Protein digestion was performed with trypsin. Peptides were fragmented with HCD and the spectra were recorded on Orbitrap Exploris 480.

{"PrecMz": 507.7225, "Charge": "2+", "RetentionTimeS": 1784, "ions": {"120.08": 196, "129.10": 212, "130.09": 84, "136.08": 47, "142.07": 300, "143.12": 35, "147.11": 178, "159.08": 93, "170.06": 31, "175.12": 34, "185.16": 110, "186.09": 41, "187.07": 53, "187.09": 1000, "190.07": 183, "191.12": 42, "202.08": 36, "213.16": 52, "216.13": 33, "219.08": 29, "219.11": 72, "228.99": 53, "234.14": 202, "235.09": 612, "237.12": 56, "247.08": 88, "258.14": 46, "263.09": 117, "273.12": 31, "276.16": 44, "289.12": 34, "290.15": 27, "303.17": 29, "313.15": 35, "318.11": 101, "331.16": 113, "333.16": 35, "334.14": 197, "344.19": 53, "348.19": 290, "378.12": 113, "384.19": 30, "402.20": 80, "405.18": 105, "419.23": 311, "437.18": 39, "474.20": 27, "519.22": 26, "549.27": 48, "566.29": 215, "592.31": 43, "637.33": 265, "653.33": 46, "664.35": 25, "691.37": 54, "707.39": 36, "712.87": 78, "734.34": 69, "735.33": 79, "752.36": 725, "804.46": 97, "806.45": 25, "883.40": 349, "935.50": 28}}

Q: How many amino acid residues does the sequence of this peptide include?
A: 9 residues.

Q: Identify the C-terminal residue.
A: Residue: lysine (K).

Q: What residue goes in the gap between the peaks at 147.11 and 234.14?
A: Observed 87.03, residue mass 87.03, matched to serine (S).

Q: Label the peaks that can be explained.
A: 147.11: y(1) +K, 234.14: y(2) +S, 348.19: y(3) +N, 419.23: y(4) +A, 566.29: y(5) +F, 637.33: y(6) +A, 752.36: y(7) +D, 883.40: y(8) +M, 263.09: b(2) +MM, 378.12: b(3) +D, 129.10: y(1)-H2O, 130.09: y(1)-NH3, 216.13: y(2)-H2O, 331.16: y(3)-NH3, 402.20: y(4)-NH3, 549.27: y(5)-NH3, 734.34: y(7)-H2O, 735.33: y(7)-NH3, 235.09: a(2), 159.08: DA-CO internal, 186.09: AN internal, 187.07: DA internal, 191.12: AF-CO internal, 202.08: NS internal, 219.08: MD-CO internal, 219.11: AF internal, 247.08: MD internal, 273.12: ANS internal, 290.15: AFA internal, 318.11: MDA internal, 333.16: FAN internal, 334.14: DAF internal, 405.18: DAFA internal, 120.08: F immonium

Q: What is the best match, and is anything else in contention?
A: {"MMDAFANSK": "very strong"}

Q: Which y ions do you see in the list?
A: y1, y2, y3, y4, y5, y6, y7 and y8.

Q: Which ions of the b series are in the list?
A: b2 and b3.

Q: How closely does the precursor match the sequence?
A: Theoretical m/z 507.7228; mass error -0.6 ppm.

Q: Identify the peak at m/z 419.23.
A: The peak at m/z 419.23 is the ion y(4), which here means the last 4 residues (ANSK), charge 1+.